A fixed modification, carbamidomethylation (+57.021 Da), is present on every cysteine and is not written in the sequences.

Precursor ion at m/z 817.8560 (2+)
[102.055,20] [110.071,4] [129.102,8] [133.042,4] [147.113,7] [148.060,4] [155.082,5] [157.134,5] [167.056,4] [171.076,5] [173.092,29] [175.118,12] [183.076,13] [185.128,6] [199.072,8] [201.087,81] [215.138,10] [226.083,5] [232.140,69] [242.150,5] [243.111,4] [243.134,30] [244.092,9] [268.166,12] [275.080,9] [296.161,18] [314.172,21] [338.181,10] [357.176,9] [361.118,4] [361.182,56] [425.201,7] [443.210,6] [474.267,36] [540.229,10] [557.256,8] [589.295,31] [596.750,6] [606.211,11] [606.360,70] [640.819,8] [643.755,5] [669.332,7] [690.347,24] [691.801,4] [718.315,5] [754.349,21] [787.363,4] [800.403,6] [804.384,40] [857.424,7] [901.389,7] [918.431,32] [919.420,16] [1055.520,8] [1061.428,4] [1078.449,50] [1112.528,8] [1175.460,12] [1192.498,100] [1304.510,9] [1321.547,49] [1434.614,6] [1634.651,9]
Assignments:
102.055: a1+
133.042: imm C(cam)
157.134: internal AL-CO
173.092: a2+
175.118: y1+
183.076: b2-H2O+
185.128: internal AL
201.087: b2+
215.138: internal LE-CO
226.083: internal EN-H2O
232.140: y2+
243.134: internal LE
244.092: internal EN
275.080: internal NC
296.161: b3-H2O+
314.172: b3+
357.176: internal LEN
361.182: y3+
425.201: b4-H2O+
443.210: b4+
474.267: y4+
540.229: b5-NH3+
557.256: b5+
589.295: y5+
596.750: y10++
690.347: y6+
787.363: y7-NH3+
804.384: y7+
901.389: y8-NH3+
918.431: y8+
1061.428: y9-NH3+
1078.449: y9+
1175.460: y10-NH3+
1192.498: y10+
1304.510: y11-NH3+
1321.547: y11+
1434.614: y12+
Putative peptide: EALENCNNTDIEGR [99%]
Monoisotopic mass: 1633.7002 Da | Bonds covered: 12 of 13 | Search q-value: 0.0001 | Neutral mass: 1633.697 Da

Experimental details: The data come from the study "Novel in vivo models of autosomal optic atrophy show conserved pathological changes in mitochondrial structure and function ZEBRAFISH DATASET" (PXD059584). The biological material was derived from Danio rerio. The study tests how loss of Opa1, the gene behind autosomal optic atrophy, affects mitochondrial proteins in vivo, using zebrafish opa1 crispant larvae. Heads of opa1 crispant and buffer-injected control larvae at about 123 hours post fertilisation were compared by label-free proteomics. Conditions of this sample: material: larval heads. Protein cleavage by trypsin. The spectra were recorded on Q Exactive. Fragment m/z values are singly charged equivalents where a charge could be assigned, and as recorded otherwise.